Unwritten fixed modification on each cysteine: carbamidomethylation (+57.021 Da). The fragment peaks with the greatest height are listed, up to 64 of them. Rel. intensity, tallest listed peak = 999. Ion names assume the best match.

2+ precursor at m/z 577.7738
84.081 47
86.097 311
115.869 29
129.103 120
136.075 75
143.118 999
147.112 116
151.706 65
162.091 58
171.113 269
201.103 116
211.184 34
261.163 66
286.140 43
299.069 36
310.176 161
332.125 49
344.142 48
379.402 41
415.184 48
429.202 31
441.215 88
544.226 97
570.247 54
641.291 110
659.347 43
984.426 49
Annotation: y_1 +K = 147.112, y_2 +Y = 310.176, y_3 +M = 441.215, y_5 +AE = 641.291, y_8 +DDI = 984.426, b_2 +GI = 171.113, b_3 +D = 286.140, y_1-18 = 129.103, a_2 = 143.118, internal AEM = 332.125, internal IDD = 344.142, internal DDIA = 415.184, imm(K-17) = 84.081, imm(L/I) = 86.097, imm(Y) = 136.075
Interpretation: GIDDIAEMYK
Est. probability: 0.99
PTMs: none
Calculated monoisotopic mass: 1153.5325 Da
Precursor error: +0.5 ppm
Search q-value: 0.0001
Protein: Catabolite control protein A (ccpA, A0A0H2ZQ65)
Observed mass: 1153.533 Da

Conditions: The study's record names Streptococcus pneumoniae TIGR4 and Streptococcus pneumoniae D39. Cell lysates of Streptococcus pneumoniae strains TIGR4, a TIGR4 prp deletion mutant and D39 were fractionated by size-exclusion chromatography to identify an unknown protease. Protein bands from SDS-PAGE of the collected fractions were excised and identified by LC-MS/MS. The sample: strain: TIGR4; genotype: wild type; material: cell lysate; extract: size-exclusion fractions 4-5, >10 kDa, SDS-PAGE band. Digested with trypsin. Recorded on Q Exactive HF.